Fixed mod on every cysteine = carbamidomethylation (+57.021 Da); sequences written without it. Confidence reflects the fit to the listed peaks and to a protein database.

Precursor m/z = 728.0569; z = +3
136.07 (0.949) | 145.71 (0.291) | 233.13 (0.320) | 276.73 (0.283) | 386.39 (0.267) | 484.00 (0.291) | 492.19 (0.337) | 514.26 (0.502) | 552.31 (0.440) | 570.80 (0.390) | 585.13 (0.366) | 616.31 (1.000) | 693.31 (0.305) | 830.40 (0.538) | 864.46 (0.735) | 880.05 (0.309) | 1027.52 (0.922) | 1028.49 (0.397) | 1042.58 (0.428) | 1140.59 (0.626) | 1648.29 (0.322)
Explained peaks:
616.31 y6
830.40 y8 +DV
1042.58 y10 +LV
864.46 b8
1027.52 b9 +Y
514.26 b9++
1140.59 b10 +L
570.80 b10++
552.31 y6-CH4SO
136.07 imm Y
Candidate: N[Deamidated]GRPLPVEYLLVDVPAGM[Oxidation]PK (prob. 75%)

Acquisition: Material from Caenorhabditis elegans was analysed. Experimental condition: material: embryos; treatment: heat stress (26 °C); extract: GFP-Trap immunoprecipitation. Proteolysis: trypsin. The measurements used Orbitrap Exploris 480 as the mass spectrometer and HCD for fragmentation.